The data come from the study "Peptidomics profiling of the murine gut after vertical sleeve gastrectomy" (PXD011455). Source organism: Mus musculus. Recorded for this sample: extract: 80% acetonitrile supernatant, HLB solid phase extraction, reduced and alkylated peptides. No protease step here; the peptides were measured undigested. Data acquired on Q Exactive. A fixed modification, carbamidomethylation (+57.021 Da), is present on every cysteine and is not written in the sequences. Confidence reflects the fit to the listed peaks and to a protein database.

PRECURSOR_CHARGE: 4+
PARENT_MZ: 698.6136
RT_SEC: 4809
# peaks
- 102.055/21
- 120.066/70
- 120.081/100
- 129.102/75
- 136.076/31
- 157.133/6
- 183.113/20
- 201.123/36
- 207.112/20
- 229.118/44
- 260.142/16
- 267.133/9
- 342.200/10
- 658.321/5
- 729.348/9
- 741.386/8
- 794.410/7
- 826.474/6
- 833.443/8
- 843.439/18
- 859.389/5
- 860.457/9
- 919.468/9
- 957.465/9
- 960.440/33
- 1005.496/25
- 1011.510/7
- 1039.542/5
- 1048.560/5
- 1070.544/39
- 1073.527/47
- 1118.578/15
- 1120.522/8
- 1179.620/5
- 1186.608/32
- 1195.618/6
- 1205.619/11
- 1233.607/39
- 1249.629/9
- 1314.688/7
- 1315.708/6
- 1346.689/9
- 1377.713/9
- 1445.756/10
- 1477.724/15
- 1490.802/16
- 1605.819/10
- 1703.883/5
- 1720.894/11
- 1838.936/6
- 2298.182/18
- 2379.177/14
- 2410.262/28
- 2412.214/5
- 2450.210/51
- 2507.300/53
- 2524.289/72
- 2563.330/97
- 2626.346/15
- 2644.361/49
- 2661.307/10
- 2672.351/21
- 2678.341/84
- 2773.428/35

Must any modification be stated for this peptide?
No modification to report.

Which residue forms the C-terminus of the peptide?
Threonine, T.

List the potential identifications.
LDLAGRDLTDYLMKILTERGYSFT (prob. 0.99)

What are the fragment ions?
y1-H2O at 102.055 | y1 at 120.066 | F immonium at 120.081 | Y immonium at 136.076 | a2 at 201.123 | b2 at 229.118 | int(MK) at 260.142 | y2 at 267.133 | b3 at 342.200 | b7 at 741.386 | b14-H2O++ at 794.410 | y7 at 859.389 | y8 at 960.440 | b10 at 1070.544 | y9 at 1073.527 | y10 at 1186.608 | a11 at 1205.619 | b11 at 1233.607 | y11 at 1314.688 | b12 at 1346.689 | y12 at 1445.756 | b13 at 1477.724 | b14 at 1605.819 | y14-H2O at 1703.883 | y20 at 2379.177 | y21 at 2450.210 | b22-H2O at 2507.300 | y22 at 2563.330 | a23 at 2644.361 | y23-NH3 at 2661.307 | b23 at 2672.351 | y23 at 2678.341

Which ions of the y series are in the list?
y1, y2, y7, y8, y9, y10, y11, y12, y20, y21, y22 and y23.

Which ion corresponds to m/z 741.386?
The peak at m/z 741.386 is the ion b7, which here means the first 7 residues (LDLAGRD), charge 1+.

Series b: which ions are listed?
b2, b3, b7, b10, b11, b12, b13, b14 and b23.